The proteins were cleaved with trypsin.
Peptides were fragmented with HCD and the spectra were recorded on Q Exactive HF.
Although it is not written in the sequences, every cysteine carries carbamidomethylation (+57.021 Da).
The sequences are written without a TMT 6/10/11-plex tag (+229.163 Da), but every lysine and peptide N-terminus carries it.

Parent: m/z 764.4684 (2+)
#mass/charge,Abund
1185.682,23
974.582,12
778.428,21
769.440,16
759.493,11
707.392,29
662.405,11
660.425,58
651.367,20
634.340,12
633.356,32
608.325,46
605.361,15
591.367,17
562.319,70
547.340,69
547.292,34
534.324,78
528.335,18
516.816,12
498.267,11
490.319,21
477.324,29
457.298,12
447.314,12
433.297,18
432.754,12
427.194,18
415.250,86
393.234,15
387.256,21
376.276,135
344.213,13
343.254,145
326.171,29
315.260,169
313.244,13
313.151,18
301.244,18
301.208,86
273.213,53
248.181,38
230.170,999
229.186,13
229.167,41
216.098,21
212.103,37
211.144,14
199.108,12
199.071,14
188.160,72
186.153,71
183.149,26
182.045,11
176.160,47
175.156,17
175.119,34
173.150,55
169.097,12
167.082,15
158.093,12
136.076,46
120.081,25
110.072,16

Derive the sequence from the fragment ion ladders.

Precursor m/z 764.4684 at 2+ works out to 1526.922 Da neutral mass.

We read the y series from the C-terminus, starting from water plus a proton (19.018):
y1 376.276: +357.258 = K(+229.16)
y2 490.319: +114.043 = N
y3 547.340: +57.021 = G
y4 660.425: +113.085 = L/I
y5 759.493: +99.068 = V
y7 974.582: +215.089 = a gap (could be N + T, or Q + S, in either order)
y9 1185.682: +211.100 = a gap (could be N + P, in either order)
Last y ion to whole peptide (MH+): 342.25 = L/I with the terminal +229.16

We read the b series from the N-terminus, starting from a proton (1.007):
b1 343.254: +342.247 = L/I with the terminal +229.16
b ion 769.440: +426.186 = residues left unassigned

These singly charged ions give only part of the sequence: L[211.100 Da][215.089 Da]VLGNK. L stands for leucine or isoleucine, which have the same mass.

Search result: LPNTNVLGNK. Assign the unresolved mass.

PN weighs 211.096, for the gap of 211.100.
TN weighs 215.091, for the gap of 215.089.
Calculated mass 1526.919 Da; observed 1526.922 Da.

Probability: 99%
Annotation:
230.170	intact tag
313.151	internal-PNT
315.260	a1
343.254	b1
376.276	y1
427.194	internal-PNTN
490.319	y2
547.340	y3
660.425	y4
759.493	y5
769.440	b5
974.582	y7
1185.682	y9